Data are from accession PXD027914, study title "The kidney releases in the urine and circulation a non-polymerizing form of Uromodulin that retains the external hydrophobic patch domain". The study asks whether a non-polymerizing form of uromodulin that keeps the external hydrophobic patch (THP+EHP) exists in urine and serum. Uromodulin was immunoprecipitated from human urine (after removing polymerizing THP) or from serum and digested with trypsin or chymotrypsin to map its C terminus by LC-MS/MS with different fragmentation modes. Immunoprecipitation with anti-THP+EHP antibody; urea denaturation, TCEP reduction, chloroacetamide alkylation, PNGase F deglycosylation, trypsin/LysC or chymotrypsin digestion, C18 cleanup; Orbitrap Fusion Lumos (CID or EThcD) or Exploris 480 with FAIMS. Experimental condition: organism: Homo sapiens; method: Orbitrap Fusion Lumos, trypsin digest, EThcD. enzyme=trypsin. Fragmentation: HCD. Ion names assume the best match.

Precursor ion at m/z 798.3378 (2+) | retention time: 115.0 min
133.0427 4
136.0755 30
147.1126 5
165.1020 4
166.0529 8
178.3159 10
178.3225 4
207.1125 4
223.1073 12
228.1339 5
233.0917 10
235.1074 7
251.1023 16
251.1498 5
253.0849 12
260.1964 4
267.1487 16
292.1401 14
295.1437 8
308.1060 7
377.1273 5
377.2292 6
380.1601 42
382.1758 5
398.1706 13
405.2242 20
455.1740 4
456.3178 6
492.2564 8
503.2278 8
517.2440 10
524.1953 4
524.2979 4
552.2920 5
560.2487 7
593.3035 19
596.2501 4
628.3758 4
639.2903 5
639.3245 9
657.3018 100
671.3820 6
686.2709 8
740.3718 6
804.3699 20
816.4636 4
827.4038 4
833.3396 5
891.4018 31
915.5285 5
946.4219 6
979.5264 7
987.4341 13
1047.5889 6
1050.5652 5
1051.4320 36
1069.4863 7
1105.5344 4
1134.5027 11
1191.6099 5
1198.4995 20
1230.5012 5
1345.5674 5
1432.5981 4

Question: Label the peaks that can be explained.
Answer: 166.05: y1 +M(+15.99), 253.08: y2 +S, 503.23: y4 +HI, 560.25: y5 +G, 657.30: y6 +P, 804.37: y7 +F, 891.40: y8 +S, 1051.43: y9 +C(+57.02), 1198.50: y10 +F, 1345.57: y11 +F, 1432.60: y12 +S, 251.10: b2 +YS, 398.17: b3 +F, 1230.50: b10, 593.30: y6-CH4SO, 639.29: y6-H2O, 740.37: y7-CH4SO, 827.40: y8-CH4SO, 987.43: y9-CH4SO, 1134.50: y10-CH4SO, 233.09: b2-H2O, 380.16: b3-H2O, 223.11: a2, 207.11: int SF-CO, 235.11: int SF, 251.15: int HI, 267.15: int FF-CO, 292.14: int PGH, 295.14: int FF, 308.11: int FC(+57.02), 382.18: int SFF, 405.22: int PGHI, 455.17: int FFC(+57.02), 492.26: int PGHIS, 133.04: Imm-C(cam), 136.08: Imm-Y

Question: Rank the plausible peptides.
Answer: {"YSFFC(+57.02)SFPGHISM(+15.99)": 0.99}